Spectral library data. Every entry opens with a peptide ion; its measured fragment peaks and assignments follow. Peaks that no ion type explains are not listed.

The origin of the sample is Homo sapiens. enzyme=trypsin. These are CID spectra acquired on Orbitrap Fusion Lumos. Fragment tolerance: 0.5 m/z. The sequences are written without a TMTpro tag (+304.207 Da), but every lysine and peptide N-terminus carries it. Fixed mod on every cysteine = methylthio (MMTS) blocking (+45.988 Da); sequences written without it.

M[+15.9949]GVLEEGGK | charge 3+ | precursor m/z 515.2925
936.42  43% y6
694.57  8% y4
508.32  100% y2
468.99  15% y6++
451.34  56% y1
254.80  15% y2++
Match confidence: 0.95

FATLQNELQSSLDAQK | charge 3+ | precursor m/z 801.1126
1350.93  11% b9 iso1
1349.76  26% b9
1222.55  12% b8 iso1
1221.69  40% b8
1108.54  17% b7
965.53  13% y6
911.78  44% b14++
903.13  15% b14-H2O++
878.58  12% y5
876.47  36% b13++
867.68  27% b13-H2O++
866.52  9% b5 iso1
865.63  29% b5
809.96  50% b12-H2O++
766.36  20% y4 iso1
765.46  86% y4
753.51  18% b11-H2O++
748.42  9% y4-NH3
719.08  55% b10++
709.91  26% b10-H2O++
675.40  23% b9++
650.40  30% y3
611.37  48% b8++
580.32  16% y2 iso1
579.34  77% y2
523.28  12% b2
451.28  100% y1
Match confidence: 0.99

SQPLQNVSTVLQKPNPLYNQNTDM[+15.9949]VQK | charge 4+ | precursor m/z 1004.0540
1982.83  6% y14 iso1
1981.91  4% y14
1487.17  5% b21++
1429.99  9% b20++
1397.62  5% y9
1365.99  7% b19++
1358.72  4% b10
1328.48  10% y17++
1308.89  19% b18++
1271.85  6% y16++
1207.78  12% y15++
1158.54  3% b8
1155.53  5% y7
1122.32  21% b15++
1071.62  5% b7
1041.57  5% y6
1016.81  100% b13++
991.63  28% y14++
982.79  8% y14-H2O++
940.39  4% y5
886.23  11% y12++ or y17+++
781.00  4% y10++
730.42  3% b4
699.37  3% y9++
679.11  8% y3 iso1
678.20  35% y3
580.42  5% y2 iso1
579.41  18% y2
561.38  6% y2-H2O
536.42  26% b7++
520.27  6% b2
451.37  8% y1
Match confidence: 0.99

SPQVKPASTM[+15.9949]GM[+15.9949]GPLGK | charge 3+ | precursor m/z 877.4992
1483.74  33% y12 iso1
1482.74  29% y12
1149.67  20% b5 iso1
1148.71  46% b5
1120.42  100% y16++
958.27  45% y13++
957.31  36% b13++
826.70  36% b10++
775.56  50% y5
718.50  43% y4
659.03  43% b7++
574.84  98% b5++
508.37  59% y2
392.27  53% b1
Match confidence: 0.99